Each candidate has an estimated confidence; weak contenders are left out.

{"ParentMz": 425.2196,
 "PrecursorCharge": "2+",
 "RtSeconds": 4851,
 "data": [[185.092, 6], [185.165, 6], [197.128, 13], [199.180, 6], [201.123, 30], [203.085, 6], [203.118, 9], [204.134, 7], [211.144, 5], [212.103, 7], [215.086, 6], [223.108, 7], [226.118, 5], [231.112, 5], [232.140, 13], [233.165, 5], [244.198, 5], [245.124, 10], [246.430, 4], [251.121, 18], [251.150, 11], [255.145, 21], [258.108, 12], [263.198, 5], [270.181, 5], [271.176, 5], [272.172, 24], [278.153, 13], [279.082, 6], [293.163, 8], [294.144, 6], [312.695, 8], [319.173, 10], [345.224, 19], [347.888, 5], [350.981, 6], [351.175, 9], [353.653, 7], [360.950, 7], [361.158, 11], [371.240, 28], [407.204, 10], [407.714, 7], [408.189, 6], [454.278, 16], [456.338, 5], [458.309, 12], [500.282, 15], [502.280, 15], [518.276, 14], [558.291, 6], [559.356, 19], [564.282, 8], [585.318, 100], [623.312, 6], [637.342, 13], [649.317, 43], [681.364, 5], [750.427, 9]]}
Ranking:
1) SIMM(ox)VPR, weak
2) SIM(ox)MVPR, weak
Source protein: Large ribosomal subunit protein uL5 (rplE, Q8KAI4)
Position in protein: 25-31
Explained peaks for the first candidate:
  272.172 y2+
  371.240 y3+
  518.276 y4+
  649.317 y5+
  201.123 b2+
  255.145 y2-NH3+
  454.278 y4-CH4SO+
  585.318 y5-CH4SO+

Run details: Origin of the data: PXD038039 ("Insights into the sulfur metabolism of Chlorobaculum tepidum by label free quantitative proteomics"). The specimen is from Chlorobaculum tepidum TLS. Recorded for this sample: material: whole cell lysate; time: 40 hours post incubation. Digestion protease: trypsin. Fragment ions were generated by HCD.